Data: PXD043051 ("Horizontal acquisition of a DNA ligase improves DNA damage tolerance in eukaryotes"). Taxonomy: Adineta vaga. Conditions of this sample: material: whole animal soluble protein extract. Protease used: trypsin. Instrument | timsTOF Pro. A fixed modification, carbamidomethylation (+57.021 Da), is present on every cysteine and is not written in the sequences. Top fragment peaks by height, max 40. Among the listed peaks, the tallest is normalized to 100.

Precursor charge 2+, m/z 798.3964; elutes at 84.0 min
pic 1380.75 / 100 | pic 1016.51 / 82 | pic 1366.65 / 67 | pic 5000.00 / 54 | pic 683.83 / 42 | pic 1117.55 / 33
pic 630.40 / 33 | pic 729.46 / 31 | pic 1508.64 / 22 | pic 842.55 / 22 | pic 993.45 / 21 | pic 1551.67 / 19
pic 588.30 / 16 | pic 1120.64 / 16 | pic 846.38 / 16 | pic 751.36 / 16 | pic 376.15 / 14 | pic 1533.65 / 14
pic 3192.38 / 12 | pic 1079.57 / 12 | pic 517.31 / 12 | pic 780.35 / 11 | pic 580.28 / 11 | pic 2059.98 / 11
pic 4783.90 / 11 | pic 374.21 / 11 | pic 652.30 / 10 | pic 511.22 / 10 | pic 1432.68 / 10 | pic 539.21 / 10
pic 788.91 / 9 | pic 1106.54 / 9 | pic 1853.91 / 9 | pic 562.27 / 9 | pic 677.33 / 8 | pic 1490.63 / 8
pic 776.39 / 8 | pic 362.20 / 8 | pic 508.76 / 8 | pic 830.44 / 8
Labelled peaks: 1016.51: y8, 508.76: y8++, 1117.55: y9, 580.28: b5, 677.33: b6, 562.27: b5-H2O
Peptide call: MFSLTPEIIEEMR (confidence 90%)
Modifications: none | Cleavages seen: 3 of 12